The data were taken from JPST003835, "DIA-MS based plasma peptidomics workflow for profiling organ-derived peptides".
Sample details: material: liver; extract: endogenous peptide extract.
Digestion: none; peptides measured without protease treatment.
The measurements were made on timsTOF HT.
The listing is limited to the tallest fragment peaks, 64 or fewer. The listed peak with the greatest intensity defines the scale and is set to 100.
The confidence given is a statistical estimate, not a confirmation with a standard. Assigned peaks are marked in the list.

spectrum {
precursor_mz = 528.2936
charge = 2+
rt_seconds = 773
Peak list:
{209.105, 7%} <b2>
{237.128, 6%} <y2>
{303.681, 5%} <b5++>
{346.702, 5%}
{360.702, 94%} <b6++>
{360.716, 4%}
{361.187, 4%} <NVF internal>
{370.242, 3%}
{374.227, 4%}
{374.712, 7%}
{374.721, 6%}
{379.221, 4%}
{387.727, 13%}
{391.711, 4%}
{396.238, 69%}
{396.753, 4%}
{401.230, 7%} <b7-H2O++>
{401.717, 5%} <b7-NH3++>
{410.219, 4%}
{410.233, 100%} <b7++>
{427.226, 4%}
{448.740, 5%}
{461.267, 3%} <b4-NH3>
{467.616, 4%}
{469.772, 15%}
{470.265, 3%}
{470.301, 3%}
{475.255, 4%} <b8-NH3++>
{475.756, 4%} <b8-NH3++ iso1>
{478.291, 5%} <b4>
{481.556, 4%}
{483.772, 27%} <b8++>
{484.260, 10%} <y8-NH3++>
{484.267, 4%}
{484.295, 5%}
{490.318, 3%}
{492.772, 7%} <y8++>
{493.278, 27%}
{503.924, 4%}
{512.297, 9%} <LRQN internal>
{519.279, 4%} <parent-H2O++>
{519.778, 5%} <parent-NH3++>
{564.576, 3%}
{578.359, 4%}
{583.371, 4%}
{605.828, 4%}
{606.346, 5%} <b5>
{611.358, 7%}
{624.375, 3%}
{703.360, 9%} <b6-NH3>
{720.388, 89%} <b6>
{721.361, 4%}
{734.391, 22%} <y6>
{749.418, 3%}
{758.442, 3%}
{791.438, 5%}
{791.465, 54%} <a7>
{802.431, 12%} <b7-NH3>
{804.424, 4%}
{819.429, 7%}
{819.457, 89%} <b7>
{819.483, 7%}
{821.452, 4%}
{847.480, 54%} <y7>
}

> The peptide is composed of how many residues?
9 residues in total.

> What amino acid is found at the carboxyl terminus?
A, that is, alanine.

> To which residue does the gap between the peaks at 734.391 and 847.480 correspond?
Taking the difference yields 113.089, in agreement with leucine or isoleucine (L/I), residue mass 113.084.

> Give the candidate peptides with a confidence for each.
AHLRQNVFA
Estimated probability: 99%

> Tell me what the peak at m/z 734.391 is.
Identity of m/z 734.391: y6 - the last 6 residues (RQNVFA), charge 1+.

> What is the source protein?
C-1-tetrahydrofolate synthase, cytoplasmic (Mthfd1, Q922D8), residues 399 to 407.

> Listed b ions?
b2, b4, b5, b6, b7 and b8.

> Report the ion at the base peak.
The m/z 410.233 peak is b7++, meaning the first 7 residues (AHLRQNV), charge 2+.